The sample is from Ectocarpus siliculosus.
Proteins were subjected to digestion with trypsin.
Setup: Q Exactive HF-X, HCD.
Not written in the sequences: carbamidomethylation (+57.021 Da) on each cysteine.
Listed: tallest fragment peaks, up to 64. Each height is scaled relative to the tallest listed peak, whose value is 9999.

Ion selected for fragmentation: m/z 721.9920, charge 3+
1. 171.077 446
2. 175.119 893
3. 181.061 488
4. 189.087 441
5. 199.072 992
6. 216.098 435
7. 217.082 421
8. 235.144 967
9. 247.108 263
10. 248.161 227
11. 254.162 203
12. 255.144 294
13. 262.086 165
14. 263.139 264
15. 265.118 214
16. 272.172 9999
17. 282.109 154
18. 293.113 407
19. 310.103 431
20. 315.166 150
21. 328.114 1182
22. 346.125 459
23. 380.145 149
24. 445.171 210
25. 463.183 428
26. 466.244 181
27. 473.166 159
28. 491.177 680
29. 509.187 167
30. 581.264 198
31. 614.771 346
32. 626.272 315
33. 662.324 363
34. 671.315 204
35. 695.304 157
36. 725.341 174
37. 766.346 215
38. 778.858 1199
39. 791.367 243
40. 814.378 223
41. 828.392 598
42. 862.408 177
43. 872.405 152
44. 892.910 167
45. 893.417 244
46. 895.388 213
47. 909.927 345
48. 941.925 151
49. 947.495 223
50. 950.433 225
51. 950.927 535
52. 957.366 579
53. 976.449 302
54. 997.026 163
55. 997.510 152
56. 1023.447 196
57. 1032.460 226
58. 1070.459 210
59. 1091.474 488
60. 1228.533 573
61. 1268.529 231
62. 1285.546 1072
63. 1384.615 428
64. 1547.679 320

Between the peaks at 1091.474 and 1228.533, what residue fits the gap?
That is a gap of 137.059, so it matches histidine (H) (residue mass 137.059).

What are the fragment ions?
175.119 (y1); 189.087 (a2); 199.072 (b2-H2O); 216.098 (internal SQ); 217.082 (b2); 235.144 (internal YV-CO); 254.162 (y2-H2O); 255.144 (y2-NH3); 263.139 (internal YV); 265.118 (internal EY-CO); 272.172 (y2); 293.113 (internal EY); 315.166 (internal VSQ); 328.114 (b3-H2O); 346.125 (b3); 380.145 (internal SEY); 466.244 (internal SQIH); 491.177 (b4-H2O); 509.187 (b4); 614.771 (y10^2); 662.324 (y5); 671.315 (y11^2); 778.858 (y13^2); 791.367 (y6); 828.392 (y14^2); 862.408 (y7); 909.927 (y15^2); 976.449 (y8); 1091.474 (y9); 1228.533 (y10)

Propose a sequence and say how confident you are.
ESEYVSQIHDNAEQFDPR
P(correct): 0.99